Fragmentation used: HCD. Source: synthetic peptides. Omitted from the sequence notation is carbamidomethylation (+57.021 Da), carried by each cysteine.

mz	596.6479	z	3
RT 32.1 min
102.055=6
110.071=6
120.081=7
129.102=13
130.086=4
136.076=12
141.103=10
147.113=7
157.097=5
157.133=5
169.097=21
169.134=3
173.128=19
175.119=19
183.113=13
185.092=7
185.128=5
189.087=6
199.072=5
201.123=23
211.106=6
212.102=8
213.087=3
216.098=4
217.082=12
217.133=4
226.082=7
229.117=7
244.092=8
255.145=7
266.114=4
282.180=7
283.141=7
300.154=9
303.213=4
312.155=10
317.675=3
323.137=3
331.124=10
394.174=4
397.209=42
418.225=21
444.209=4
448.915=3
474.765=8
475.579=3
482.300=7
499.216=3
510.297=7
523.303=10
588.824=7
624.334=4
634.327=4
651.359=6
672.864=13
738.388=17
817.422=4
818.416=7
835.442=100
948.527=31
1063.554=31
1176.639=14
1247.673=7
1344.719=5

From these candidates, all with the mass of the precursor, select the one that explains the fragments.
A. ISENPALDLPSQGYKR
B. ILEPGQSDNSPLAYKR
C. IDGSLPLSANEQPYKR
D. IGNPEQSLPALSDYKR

ISENPALDLPSQGYKR, labeled A. Matched b and y ions: 18 for A, 6 for B, 3 for C and 2 for D.

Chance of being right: 99%
Peak assignments: 102.06 immonium E, 136.08 immonium Y, 141.10 internal PA-28, 157.10 internal PS-28, 157.13 internal AL-28, 169.10 internal PA, 173.13 a2, 175.12 y1, 183.11 b2-18, 185.09 internal PS, 185.13 internal AL, 189.09 internal SE-28, 199.07 internal SE-18, 201.12 b2, 212.10 internal NP, 216.10 internal SQ, 217.08 internal SE, 226.08 internal EN-18, 229.12 internal LD, 244.09 internal EN, 282.18 internal PAL, 283.14 internal NPA, 300.15 internal ALD, 303.21 y2, 312.16 b3-18, 331.12 internal SEN, 397.21 internal PALD, 418.23 y7^2, 444.21 b4, 474.77 y8^2, 523.30 y4, 588.82 y10^2, 624.33 y11^2, 634.33 y5-17, 651.36 y5, 672.86 y12^2, 738.39 y6, 817.42 y7-18, 818.42 y7-17, 835.44 y7, 948.53 y8, 1063.55 y9, 1176.64 y10, 1247.67 y11, 1344.72 y12